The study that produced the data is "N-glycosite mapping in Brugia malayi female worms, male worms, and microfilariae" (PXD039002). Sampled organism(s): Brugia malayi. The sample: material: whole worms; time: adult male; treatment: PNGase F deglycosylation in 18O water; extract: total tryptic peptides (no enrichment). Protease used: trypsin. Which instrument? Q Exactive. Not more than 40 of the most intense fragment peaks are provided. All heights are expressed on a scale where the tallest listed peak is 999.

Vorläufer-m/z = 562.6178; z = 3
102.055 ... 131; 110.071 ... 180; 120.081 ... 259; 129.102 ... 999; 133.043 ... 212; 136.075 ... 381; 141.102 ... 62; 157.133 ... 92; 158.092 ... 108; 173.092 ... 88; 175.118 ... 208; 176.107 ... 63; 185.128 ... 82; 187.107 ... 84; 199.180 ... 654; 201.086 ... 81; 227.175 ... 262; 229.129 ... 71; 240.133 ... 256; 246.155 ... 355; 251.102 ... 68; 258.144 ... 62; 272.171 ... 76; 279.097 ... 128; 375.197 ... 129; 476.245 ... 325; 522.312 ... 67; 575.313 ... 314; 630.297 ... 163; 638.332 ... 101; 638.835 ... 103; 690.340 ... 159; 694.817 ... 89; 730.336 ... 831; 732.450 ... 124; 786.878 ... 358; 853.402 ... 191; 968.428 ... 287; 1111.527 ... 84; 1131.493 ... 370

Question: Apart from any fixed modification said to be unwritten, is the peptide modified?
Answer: The answer is no.

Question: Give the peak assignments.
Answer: 175.12 y1 +R, 246.16 y2 +A, 375.20 y3 +E, 476.25 y4 +T, 575.31 y5 +V, 690.34 y6 +D, 853.40 y7 +Y, 968.43 y8 +D, 1131.49 y9 +Y, 630.30 y10++ +K, 694.82 y11++ +E, 730.34 y12++ +A, 786.88 y13++ +L, 227.18 b2 +IL, 1111.53 b9, 158.09 y1-NH3, 229.13 y2-NH3, 199.18 a2, 157.13 internal LA-CO, 173.09 internal AE-CO, 185.13 internal LA, 201.09 internal AE, 240.13 internal EK-H2O, 251.10 internal YD-CO, 258.14 internal EK, 279.10 internal YD, 102.06 imm E, 136.08 imm Y

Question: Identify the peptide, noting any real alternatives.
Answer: ILAEKYDYDVTEAR
Conf.: very high, 99%

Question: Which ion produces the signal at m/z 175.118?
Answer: The ion y1 gives the peak at m/z 175.118; it corresponds to the last residue (R), charge 1+.

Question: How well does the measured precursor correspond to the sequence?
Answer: +0.4 ppm, based on a calculated m/z of 562.6175.